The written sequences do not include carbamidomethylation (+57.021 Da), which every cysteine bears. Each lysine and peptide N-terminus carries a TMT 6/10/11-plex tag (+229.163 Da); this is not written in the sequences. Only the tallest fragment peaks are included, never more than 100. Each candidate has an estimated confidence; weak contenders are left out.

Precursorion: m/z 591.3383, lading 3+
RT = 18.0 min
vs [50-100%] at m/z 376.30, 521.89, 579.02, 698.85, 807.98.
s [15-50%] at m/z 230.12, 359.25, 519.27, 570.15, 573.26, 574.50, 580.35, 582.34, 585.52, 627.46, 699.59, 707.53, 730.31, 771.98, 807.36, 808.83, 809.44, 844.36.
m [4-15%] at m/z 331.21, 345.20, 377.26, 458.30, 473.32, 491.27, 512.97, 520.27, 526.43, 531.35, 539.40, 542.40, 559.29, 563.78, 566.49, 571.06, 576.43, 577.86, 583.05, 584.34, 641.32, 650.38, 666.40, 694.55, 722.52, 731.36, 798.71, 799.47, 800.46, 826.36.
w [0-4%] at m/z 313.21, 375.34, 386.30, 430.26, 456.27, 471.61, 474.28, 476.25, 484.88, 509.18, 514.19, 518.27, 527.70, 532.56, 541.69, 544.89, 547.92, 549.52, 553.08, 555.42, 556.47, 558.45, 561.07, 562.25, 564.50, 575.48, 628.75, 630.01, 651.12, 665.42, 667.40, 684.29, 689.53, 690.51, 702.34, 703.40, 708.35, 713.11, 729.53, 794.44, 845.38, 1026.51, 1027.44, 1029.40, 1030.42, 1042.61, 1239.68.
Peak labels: [(376.30, "y(1)"), (1042.61, "y(5)"), (521.89, "y(5)++"), (579.02, "y(6)++"), (627.46, "y(7)++"), (707.53, "y(8)++"), (359.25, "b(1)"), (519.27, "b(2)"), (730.31, "b(4)"), (698.85, "b(8)++"), (512.97, "y(5)-H2O++"), (809.44, "b(5)-H2O"), (331.21, "a(1)"), (491.27, "y(2) or a(2)"), (585.52, "precursor-H2O+++"), (377.26, "y(1) isotope"), (520.27, "b(2) isotope"), (731.36, "b(4) isotope")]
Possible identities: {"ECPNPKPDK": 0.99}
PTMs: only the fixed ones
Molecular formula: C69[13C]12H133N16[15N]3O22S
Error: +1.3 ppm
Explained intensity: 46%
From protein: Semaphorin-7A (SEMA7A, O75326)
Location: 540-548
Organism: Homo sapiens

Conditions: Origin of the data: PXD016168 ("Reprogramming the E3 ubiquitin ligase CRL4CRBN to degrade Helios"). Sample origin: Homo sapiens. Conditions of this sample: run type: fraction series; strain: Jurkat; material: cells; health: T-cell acute lymphoblastic leukemia cell line; time: 4 hours; tmt channels: vehicle (DMSO) x3, ALV1 1 µM, ALV2 1 µM; fraction: 2. Digestion of the proteins employed trypsin. Note that the data were acquired on Orbitrap Fusion Lumos with CID fragmentation. Low-resolution MS/MS; allow 0.5 m/z on fragment masses.